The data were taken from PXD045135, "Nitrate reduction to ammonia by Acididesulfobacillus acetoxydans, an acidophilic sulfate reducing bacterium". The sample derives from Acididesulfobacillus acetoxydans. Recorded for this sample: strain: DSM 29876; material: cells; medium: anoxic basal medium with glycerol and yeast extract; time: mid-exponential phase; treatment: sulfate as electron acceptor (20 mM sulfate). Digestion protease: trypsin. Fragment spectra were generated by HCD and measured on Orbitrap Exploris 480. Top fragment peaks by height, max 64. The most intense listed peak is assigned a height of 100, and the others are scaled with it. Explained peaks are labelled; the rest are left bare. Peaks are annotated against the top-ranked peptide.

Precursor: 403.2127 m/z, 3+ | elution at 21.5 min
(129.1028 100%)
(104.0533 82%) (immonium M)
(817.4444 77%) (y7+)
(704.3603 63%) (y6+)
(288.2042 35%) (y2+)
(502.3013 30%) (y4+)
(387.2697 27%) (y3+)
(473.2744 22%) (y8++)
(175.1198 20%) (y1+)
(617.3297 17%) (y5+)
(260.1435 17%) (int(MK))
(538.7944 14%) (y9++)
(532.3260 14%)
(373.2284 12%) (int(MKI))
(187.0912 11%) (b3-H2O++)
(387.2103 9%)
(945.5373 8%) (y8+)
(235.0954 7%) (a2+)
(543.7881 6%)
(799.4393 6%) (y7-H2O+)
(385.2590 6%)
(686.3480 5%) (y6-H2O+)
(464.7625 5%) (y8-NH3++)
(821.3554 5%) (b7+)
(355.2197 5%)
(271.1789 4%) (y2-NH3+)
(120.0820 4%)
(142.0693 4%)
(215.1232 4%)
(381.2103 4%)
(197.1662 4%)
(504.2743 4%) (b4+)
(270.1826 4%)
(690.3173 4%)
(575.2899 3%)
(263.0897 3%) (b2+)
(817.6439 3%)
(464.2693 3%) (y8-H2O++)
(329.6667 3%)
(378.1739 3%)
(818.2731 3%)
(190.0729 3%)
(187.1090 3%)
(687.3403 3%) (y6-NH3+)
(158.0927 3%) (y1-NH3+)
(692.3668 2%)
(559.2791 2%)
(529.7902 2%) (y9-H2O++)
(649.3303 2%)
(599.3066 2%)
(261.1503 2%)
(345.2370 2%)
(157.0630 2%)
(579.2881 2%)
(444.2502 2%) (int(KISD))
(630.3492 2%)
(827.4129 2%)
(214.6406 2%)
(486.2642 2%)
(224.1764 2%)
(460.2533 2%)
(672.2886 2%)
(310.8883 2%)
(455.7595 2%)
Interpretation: MMKISDDVLR (99%)
Chemical formula: C50H90N14O16S2 | Theoretical neutral mass: 1206.6101 Da | Precursor error: +5.1 ppm | Share of listed intensity explained: 69% | Bond coverage: 9 of 9 | Order taken from the database: none